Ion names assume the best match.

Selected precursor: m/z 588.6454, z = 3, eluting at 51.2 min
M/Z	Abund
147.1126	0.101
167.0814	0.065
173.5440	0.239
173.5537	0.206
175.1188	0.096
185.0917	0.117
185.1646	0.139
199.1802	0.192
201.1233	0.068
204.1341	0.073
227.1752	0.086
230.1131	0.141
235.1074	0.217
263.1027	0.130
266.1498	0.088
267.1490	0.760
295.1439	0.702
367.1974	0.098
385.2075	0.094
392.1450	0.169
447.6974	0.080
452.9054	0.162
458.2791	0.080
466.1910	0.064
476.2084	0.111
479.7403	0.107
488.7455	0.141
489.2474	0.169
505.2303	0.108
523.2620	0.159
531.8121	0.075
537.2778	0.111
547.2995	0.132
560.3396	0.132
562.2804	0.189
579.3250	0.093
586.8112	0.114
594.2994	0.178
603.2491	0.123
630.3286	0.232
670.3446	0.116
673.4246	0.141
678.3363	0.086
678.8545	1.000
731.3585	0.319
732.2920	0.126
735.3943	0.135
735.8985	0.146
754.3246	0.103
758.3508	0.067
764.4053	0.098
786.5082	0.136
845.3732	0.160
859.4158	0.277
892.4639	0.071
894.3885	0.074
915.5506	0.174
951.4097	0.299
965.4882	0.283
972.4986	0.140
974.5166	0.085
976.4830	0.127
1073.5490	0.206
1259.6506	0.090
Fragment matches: 175.1188 is y1+ +R | 523.2620 is y4+ +GQY | 594.2994 is y5+ +A | 731.3585 is y6+ +H | 859.4158 is y7+ +Q | 972.4986 is y8+ +L | 1073.5490 is y9+ +T | 537.2778 is y9++ | 586.8112 is y10++ +V | 1259.6506 is y11+ +S | 630.3286 is y11++ | 678.8545 is y12++ +P | 452.9054 is y12+++ | 735.3943 is y13++ +I | 295.1439 is b2+ +FF | 670.3446 is y12-NH3++ | 267.1490 is a2+ | 167.0814 is PS-H2O internal | 185.0917 is PS internal | 201.1233 is VT internal | 385.2075 is PSVT internal | 735.8985 is y13++ 13C
Assignment: FFIPSVTLQHAGQYR
Confidence in the match: 0.99
Elemental formula: C83H122N22O21 | Theoretical neutral mass: 1762.9155 Da | Precursor error: -0.6 ppm | Explained intensity: 49% | Cleavages seen: 11 of 14 | Source protein: Paired immunoglobulin-like receptor B (Pirb, P97484) | Observed mass: 1762.914 Da | Order taken from the database: G12-Y14

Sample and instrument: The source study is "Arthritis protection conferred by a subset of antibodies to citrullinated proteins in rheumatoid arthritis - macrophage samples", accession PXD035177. The sample derives from Mus musculus. Sample details: material: macrophage protein extract; treatment: LPS stimulation overnight; dose: 500 ng/ml LPS; extract: immunoprecipitation with biotinylated monoclonal antibody. Digest: trypsin. The fragmentation method was HCD, and the measurements were made on Orbitrap Fusion Lumos.